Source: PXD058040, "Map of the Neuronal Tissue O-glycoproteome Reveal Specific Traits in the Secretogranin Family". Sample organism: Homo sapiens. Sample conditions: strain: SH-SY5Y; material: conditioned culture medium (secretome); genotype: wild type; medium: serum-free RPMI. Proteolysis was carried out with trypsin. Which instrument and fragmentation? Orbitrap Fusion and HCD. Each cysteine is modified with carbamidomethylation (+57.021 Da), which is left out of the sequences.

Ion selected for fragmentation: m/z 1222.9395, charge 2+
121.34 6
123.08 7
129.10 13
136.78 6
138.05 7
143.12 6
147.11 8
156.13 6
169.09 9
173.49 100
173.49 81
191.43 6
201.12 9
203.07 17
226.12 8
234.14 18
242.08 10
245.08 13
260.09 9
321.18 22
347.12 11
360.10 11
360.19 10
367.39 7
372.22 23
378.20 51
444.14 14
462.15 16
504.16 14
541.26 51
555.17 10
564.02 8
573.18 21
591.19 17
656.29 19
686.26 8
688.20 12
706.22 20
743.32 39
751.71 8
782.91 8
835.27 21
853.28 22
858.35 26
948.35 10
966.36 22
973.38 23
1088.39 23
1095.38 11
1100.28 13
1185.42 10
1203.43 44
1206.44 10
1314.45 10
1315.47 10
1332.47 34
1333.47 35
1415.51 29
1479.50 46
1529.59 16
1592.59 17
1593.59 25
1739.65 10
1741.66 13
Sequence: DSGSDEDFLM[Oxidation]EDDDDSDYGSSK [very high, 99%]
Modifications: oxidation on M10
Elemental formula: C96H137N23O50S
Calculated monoisotopic mass: 2443.8605 Da
Explained intensity: 67%
Cleavages seen: 20 of 21
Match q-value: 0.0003
Protein: Nuclear ubiquitous casein and cyclin-dependent kinase substrate 1 (NUCKS1, Q9H1E3)
Residues: 129-150
Order taken from the database: D1-S2
Marked peaks:
121.34 6 ?
123.08 7 ?
129.10 13 y_1-18
136.78 6 ?
138.05 7 ?
143.12 6 ?
147.11 8 y_1
156.13 6 ?
169.09 9 ?
173.49 100 ?
173.49 81 ?
191.43 6 ?
201.12 9 ?
203.07 17 b_2
226.12 8 ?
234.14 18 y_2
242.08 10 b_3-18
245.08 13 internal DE
260.09 9 b_3
321.18 22 y_3
347.12 11 b_4
360.10 11 internal DED
360.19 10 y_4-18
367.39 7 ?
372.22 23 ?
378.20 51 y_4
444.14 14 b_5-18
462.15 16 b_5
504.16 14 ?
541.26 51 y_5
555.17 10 ?
564.02 8 ?
573.18 21 b_6-18
591.19 17 b_6
656.29 19 y_6
686.26 8 ?
688.20 12 b_7-18
706.22 20 b_7
743.32 39 y_7
751.71 8 ?
782.91 8 ?
835.27 21 b_8-18
853.28 22 b_8
858.35 26 y_8
948.35 10 b_9-18
966.36 22 b_9
973.38 23 y_9
1088.39 23 y_10
1095.38 11 b_10-18
1100.28 13 ?
1185.42 10 y_11-18
1203.43 44 y_11
1206.44 10 ?
1314.45 10 y_12-18
1315.47 10 ?
1332.47 34 y_12
1333.47 35 y_12 13C
1415.51 29 y_13-64
1479.50 46 y_13
1529.59 16 ?
1592.59 17 y_14
1593.59 25 y_14 13C
1739.65 10 y_15
1741.66 13 ?